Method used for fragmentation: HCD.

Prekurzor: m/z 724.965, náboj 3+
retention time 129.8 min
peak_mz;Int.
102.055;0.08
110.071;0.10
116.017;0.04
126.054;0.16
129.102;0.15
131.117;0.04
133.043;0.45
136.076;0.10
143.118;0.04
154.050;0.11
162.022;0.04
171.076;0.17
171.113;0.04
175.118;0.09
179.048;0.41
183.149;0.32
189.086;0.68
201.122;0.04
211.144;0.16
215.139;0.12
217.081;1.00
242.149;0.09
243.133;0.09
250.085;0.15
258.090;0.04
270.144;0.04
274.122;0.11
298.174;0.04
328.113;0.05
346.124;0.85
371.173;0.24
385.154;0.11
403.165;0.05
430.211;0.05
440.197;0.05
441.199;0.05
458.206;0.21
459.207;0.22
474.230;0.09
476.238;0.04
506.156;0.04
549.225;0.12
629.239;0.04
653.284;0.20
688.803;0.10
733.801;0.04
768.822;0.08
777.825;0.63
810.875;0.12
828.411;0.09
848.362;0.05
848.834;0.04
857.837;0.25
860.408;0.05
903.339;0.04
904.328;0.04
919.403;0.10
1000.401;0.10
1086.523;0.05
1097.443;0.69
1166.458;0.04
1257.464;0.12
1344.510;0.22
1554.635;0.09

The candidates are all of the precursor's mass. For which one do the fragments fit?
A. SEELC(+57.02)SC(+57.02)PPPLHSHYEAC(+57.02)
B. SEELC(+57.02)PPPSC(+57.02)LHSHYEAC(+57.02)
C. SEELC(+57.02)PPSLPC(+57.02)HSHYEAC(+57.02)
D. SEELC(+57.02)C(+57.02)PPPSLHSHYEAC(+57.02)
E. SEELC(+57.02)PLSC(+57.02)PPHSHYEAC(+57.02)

Answer: E, SEELC(+57.02)PLSC(+57.02)PPHSHYEAC(+57.02).

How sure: 0.99
Assignments: 179.048 is y1; 250.085 is y2; 903.339 is y7; 1097.443 is y9; 549.225 is y9(2+); 1257.464 is y10; 629.239 is y10(2+); 1344.510 is y11; 1554.635 is y13; 777.825 is y13(2+); 857.837 is y14(2+); 217.081 is b2; 346.124 is b3; 459.207 is b4; 768.822 is y13-18(2+); 848.834 is y14-18(2+); 328.113 is b3-18; 441.199 is b4-18; 189.086 is a2; 183.149 is internal-PL-28; 201.122 is internal-LS; 211.144 is internal-PL; 215.139 is internal-EL-28; 243.133 is internal-EL; 258.090 is internal-C(+57.02)P; 274.122 is internal-LC(+57.02); 298.174 is internal-PLS; 371.173 is internal-LC(+57.02)P; 385.154 is internal-ELC(+57.02)-18; 403.165 is internal-ELC(+57.02); 458.206 is internal-C(+57.02)PLS; 102.055 is imm(E); 110.071 is imm(H); 133.043 is imm(C(cam)); 136.076 is imm(Y)